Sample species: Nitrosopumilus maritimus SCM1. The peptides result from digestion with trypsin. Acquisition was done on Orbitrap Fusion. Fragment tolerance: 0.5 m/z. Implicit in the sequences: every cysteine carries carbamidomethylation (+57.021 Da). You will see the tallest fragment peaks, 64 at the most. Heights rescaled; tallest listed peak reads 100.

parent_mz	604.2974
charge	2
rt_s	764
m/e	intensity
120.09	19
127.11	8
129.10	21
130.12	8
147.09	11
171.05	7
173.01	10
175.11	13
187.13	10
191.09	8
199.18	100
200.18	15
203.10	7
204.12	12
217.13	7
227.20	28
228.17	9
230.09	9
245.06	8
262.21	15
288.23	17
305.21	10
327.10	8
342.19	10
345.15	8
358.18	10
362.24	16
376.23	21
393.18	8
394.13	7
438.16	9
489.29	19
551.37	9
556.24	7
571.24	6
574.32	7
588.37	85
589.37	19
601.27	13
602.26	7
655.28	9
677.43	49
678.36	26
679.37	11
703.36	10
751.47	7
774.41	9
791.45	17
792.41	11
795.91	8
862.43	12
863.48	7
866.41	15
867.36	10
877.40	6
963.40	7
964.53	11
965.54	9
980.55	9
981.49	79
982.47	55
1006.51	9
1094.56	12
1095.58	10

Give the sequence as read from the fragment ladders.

For the precursor at m/z 604.2974 in charge state 2+, the neutral mass is 1206.580 Da.

y series (read from the C-terminus; start 19.018, water plus a proton):
y1 147.09: +128.07 = K/Q
y3 362.24: +215.15 = possibly K/Q + S, or N + T (order not shown)
y5 588.37: +226.13 = possibly E + P, or L/I + L/I (order not shown)
y6 703.36: +114.99 = D
y7 866.41: +163.05 = Y
y8 981.49: +115.08 = D
y9 1094.56: +113.07 = L/I
Spacing between the final y ion and MH+: 113.03 = L/I

b ions in order from the N-terminus, measured from a proton (1.007):
b2 227.20: +226.19 = possibly E + P, or L/I + L/I (order not shown)
b3 342.19: +114.99 = D

That gives LLDYD<226.13><215.15>(K/Q); these steps do not settle the rest. L stands for leucine or isoleucine, which have the same mass.

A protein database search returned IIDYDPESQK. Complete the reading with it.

226.13: PE, 226.095 by calculation
215.15: SQ, 215.091 by calculation
Its calculated mass is 1206.577 Da, and the precursor gives 1206.580.

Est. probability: 99%
What each peak is: 147.09 y1 | 362.24 y3 | 588.37 y5 | 703.36 y6 | 866.41 y7 | 981.49 y8 | 1094.56 y9 | 227.20 b2 | 342.19 b3 | 129.10 y1-H2O | 571.24 y5-NH3 | 963.40 y8-H2O | 199.18 a2 | 589.37 y5 iso1 | 867.36 y7 iso1 | 982.47 y8 iso1 | 1095.58 y9 iso1